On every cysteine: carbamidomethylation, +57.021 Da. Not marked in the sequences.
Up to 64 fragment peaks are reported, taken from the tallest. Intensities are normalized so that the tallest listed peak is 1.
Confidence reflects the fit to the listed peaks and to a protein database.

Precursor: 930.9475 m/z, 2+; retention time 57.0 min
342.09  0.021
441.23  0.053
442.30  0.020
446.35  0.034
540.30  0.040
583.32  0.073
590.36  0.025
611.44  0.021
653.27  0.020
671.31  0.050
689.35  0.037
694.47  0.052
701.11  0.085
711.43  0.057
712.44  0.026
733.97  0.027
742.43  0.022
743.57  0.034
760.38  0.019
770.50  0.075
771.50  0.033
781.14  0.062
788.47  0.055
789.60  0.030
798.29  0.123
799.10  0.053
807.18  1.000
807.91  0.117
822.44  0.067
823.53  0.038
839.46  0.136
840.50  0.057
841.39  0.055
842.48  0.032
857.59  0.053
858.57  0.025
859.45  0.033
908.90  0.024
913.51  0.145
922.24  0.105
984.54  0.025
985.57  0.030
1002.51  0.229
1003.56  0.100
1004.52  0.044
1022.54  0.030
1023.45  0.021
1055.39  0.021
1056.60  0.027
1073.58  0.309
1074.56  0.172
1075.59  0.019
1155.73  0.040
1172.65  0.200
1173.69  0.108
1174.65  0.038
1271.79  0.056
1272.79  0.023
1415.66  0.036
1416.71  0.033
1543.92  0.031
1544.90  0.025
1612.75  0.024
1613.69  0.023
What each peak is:
- 446.35: y4+
- 583.32: y5+
- 590.36: b5+
- 671.31: b6-H2O+
- 689.35: b6+
- 694.47: y6-NH3+
- 701.11: y12++
- 711.43: y6+
- 712.44: y6+ M+1
- 760.38: a7+
- 770.50: b7-H2O+
- 771.50: b7-H2O+ M+1
- 788.47: b7+
- 789.60: b7+ M+1
- 807.18: y14++
- 822.44: y7-NH3+
- 823.53: y7-NH3+ M+1
- 839.46: y7+
- 840.50: y7+ M+1
- 857.59: y15++
- 859.45: b8+
- 922.24: precursor-H2O++
- 984.54: y8-H2O+
- 985.57: y8-NH3+
- 1002.51: y8+
- 1003.56: y8+ M+1
- 1022.54: b9+
- 1023.45: b9+ M+1
- 1056.60: y9-NH3+
- 1073.58: y9+
- 1074.56: y9+ M+1
- 1172.65: y10+
- 1173.69: y10+ M+1
- 1271.79: y11+
- 1272.79: y11+ M+1
- 1415.66: b12+
- 1416.71: b12+ M+1
- 1543.92: b13+
- 1544.90: b13+ M+1
- 1612.75: y14+
- 1613.69: y14+ M+1
Leading candidate: FTPDEVVAYQQHQGNK, 0.99
Modifications: none; Monoisotopic mass: 1859.8802 Da; Precursor error: +0.1 ppm; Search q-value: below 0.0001; Source protein: Uncharacterized protein (NWMN_0011, A0A0H3KD65); Position in protein: 204-219; Taxon: Staphylococcus aureus; Observed mass: 1859.880 Da

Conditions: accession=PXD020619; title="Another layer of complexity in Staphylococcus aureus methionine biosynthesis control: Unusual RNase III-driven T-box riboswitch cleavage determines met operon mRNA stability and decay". Organism: Staphylococcus aureus subsp. aureus str. Newman. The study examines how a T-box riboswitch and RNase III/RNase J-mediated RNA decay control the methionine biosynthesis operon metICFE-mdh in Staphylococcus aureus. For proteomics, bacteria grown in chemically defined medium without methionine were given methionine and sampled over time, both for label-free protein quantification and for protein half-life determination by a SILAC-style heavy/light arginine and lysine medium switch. Recorded for this sample: strain: Newman; material: cells; medium: chemically defined medium without methionine; treatment: methionine addition after methionine deprivation; dose: 10 mM methionine; time: 240 min after methionine addition; method: Orbitrap Elite, label-free. Digestion was done with trypsin. Ion dissociation was performed by CID. Fragment tolerance: 0.5 m/z.